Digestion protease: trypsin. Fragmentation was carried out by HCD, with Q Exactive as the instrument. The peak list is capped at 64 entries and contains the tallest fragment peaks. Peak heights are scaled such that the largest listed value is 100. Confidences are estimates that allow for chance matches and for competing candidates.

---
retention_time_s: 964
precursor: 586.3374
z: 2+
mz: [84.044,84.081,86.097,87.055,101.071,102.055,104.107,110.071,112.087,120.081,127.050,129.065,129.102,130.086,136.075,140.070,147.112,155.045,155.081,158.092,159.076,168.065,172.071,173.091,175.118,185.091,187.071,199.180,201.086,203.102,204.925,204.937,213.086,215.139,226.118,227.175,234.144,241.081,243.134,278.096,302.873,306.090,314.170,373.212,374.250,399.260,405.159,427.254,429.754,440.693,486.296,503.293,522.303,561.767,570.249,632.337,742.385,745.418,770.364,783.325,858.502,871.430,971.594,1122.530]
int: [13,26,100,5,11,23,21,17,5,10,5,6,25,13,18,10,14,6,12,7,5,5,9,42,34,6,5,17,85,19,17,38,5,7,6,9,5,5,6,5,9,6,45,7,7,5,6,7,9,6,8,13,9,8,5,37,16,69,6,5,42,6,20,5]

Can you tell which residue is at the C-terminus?
Arginine (R)

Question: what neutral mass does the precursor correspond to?
(m/z − 1.00728) × 2 = 1170.660 Da.

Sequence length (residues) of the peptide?
10 residues.

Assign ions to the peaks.
84.044 E-H2O immonium; 84.081 K-NH3 immonium; 86.097 L/I immonium; 102.055 E immonium; 112.087 R-NH3 immonium; 158.092 y1-NH3+; 173.091 a2+; 175.118 y1+; 199.180 int(LL-CO); 201.086 b2+; 215.139 int(EL-CO); 227.175 int(LL); 243.134 int(EL); 314.170 b3+; 373.212 y6++; 374.250 y3+; 399.260 a4+; 427.254 b4+; 429.754 y7++; 486.296 y8++; 503.293 y4+; 632.337 y5+; 745.418 y6+; 858.502 y7+; 971.594 y8+

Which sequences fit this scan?
AELLLEEAKR
Reliability: 0.99

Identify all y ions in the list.
y1, y3, y4, y5, y6, y7 and y8.

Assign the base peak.
The peak at m/z 86.097 is assigned to L/I immonium, which represents the immonium ion of leucine or isoleucine.

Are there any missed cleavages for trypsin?
The peptide has 1, after K9.